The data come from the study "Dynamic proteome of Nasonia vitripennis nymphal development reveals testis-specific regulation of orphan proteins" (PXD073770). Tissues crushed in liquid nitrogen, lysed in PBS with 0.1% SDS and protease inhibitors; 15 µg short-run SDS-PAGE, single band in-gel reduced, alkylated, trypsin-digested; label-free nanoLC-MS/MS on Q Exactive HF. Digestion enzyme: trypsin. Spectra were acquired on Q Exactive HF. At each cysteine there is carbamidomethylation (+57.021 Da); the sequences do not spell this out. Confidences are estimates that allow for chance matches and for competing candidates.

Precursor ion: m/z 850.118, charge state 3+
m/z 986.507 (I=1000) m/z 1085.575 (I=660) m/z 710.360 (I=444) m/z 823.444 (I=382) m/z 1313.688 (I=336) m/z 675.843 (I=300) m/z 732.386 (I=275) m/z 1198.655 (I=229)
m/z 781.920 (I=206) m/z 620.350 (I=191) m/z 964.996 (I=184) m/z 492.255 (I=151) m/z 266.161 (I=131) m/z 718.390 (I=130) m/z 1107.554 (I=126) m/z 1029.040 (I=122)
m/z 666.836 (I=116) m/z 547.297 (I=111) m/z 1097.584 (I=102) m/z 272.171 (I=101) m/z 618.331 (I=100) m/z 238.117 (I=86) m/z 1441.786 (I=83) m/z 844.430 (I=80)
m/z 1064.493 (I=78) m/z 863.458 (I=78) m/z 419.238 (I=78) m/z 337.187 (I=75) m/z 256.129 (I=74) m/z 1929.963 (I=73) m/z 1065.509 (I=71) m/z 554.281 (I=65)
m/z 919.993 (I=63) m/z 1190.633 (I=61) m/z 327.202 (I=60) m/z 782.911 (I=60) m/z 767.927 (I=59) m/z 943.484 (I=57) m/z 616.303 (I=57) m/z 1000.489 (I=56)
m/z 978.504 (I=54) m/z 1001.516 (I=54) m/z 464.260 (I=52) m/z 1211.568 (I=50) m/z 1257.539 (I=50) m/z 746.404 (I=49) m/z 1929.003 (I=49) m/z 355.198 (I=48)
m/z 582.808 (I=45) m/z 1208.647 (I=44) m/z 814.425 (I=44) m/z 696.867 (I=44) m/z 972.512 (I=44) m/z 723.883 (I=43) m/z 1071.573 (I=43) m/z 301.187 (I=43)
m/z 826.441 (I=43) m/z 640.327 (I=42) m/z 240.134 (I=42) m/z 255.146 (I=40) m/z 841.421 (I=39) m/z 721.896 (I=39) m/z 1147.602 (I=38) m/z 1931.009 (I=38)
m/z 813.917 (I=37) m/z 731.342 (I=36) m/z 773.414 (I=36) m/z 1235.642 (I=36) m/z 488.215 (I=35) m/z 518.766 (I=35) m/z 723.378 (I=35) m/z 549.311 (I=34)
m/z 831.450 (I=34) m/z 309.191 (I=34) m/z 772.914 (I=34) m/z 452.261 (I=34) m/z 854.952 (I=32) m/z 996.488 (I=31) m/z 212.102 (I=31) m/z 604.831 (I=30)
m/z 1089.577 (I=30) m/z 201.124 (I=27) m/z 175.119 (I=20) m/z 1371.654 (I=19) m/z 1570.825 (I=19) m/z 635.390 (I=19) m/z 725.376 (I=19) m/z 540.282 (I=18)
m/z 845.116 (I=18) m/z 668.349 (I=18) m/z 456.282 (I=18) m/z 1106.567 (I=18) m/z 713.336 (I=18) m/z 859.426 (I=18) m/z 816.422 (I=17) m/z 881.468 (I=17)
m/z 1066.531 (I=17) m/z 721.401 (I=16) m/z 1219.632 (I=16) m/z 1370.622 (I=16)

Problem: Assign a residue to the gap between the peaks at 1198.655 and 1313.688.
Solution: A residue mass of 115.027, that of aspartate (D), matches the observed gap of 115.033.

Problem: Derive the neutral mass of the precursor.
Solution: Mass (neutral) 2547.332 Da, computed as (m/z − 1.00728) × 3.

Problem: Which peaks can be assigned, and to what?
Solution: 175.12 y1, 272.17 y2, 419.24 y3, 547.30 y4, 710.36 y5, 823.44 y6, 986.51 y7, 1085.58 y8, 1198.66 y9, 1313.69 y10, 1441.79 y11, 721.40 y11(2+), 1570.83 y12, 1929.00 y15, 965.00 y15(2+), 1029.04 y16(2+), 1097.58 y17(2+), 1190.63 y19(2+), 826.44 y20(3+), 256.13 b3, 355.20 b4, 492.26 b5, 620.35 b6, 831.45 b8, 978.50 b9, 1107.55 b10, 554.28 b10(2+), 1235.64 b11, 618.33 b11(2+), 675.84 b12(2+), 732.39 b13(2+), 781.92 b14(2+), 863.46 b15(2+), 919.99 b16(2+), 1001.52 b17(2+), 255.15 y2-17, 238.12 b3-18, 337.19 b4-18, 814.43 b8-17, 666.84 b12-18(2+), 723.38 b13-18(2+), 772.91 b14-18(2+), 773.41 b14-17(2+), 327.20 a4, 464.26 a5, 844.43 precursor-17(3+), 212.10 internal PN, 266.16 internal HK, 452.26 internal SVHK, 456.28 internal KDIV, 488.22 internal PNFE, 549.31 internal PSVHK, 723.88 b13-18(2+) iso1

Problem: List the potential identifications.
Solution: APSVHKPNFEKDIVYLYQFPR
Confidence: high, 99%